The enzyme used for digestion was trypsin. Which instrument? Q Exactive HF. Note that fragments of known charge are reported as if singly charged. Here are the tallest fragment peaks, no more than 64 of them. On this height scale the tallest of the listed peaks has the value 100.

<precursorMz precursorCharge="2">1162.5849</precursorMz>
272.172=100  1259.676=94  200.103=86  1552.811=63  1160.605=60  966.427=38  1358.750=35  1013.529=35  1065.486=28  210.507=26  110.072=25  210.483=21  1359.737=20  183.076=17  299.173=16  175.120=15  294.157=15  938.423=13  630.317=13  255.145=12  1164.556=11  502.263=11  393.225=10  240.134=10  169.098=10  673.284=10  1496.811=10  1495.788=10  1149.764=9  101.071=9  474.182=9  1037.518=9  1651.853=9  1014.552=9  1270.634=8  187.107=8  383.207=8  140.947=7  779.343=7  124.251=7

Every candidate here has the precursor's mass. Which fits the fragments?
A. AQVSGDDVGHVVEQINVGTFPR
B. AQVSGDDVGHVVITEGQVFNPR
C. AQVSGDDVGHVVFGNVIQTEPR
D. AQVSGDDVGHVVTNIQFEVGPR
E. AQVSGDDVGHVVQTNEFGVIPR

C; AQVSGDDVGHVVFGNVIQTEPR.

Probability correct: 0.99
Explained peaks: 175.12 -> y1; 272.17 -> y2; 502.26 -> y4; 630.32 -> y5; 1013.53 -> y9; 1160.61 -> y10; 1259.68 -> y11; 1358.75 -> y12; 1495.79 -> y13; 1552.81 -> y14; 200.10 -> b2; 299.17 -> b3; 673.28 -> b7; 966.43 -> b10; 1065.49 -> b11; 1164.56 -> b12; 255.15 -> y2-NH3; 383.21 -> y3-H2O; 183.08 -> b2-NH3; 169.10 -> int(VS-H2O); 187.11 -> int(VS); 294.16 -> int(VGH); 393.23 -> int(VGHV); 101.07 -> immonium Q; 110.07 -> immonium H